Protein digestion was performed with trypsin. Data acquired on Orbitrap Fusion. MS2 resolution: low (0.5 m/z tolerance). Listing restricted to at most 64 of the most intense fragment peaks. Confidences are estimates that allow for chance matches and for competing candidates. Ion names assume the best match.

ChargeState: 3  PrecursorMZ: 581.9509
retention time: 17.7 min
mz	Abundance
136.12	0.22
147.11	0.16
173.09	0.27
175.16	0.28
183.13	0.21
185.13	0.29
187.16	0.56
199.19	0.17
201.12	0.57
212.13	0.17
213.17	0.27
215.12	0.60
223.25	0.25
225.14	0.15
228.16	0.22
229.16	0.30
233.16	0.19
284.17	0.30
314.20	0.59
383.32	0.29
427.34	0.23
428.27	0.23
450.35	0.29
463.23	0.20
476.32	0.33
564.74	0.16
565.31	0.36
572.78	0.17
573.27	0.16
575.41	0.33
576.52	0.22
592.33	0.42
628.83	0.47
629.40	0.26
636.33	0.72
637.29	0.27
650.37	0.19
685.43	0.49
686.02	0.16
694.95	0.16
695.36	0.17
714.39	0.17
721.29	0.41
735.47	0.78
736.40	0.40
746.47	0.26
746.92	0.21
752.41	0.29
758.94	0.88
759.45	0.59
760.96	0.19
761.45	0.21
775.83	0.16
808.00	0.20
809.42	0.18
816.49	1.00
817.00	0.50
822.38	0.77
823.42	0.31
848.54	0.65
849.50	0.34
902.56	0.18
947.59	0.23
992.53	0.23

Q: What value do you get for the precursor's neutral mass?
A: M = (m/z − 1.00728) × 3 = 1742.831 Da.

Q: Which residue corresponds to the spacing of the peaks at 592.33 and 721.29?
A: Delta = 128.96; match: glutamate (E) (residue mass 129.04).

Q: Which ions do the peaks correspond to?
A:
y1	175.16
y3	463.23
y4	592.33
y5	721.29
y6	822.38
y8	992.53
b2	201.12
b7	752.41
b8	809.42
b2-H2O	183.13
a2	173.09
y6 isotope	823.42

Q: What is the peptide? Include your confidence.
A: AEVQPNIGITEEC[Carbamidomethyl]QR
Match probability: 99%

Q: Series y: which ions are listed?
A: y1, y3, y4, y5, y6 and y8.

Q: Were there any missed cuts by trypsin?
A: Zero.

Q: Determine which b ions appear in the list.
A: b2, b7 and b8.

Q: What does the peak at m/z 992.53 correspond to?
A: The identity of the m/z 992.53 peak is y8: the last 8 residues (GITEECQR), charge 1+.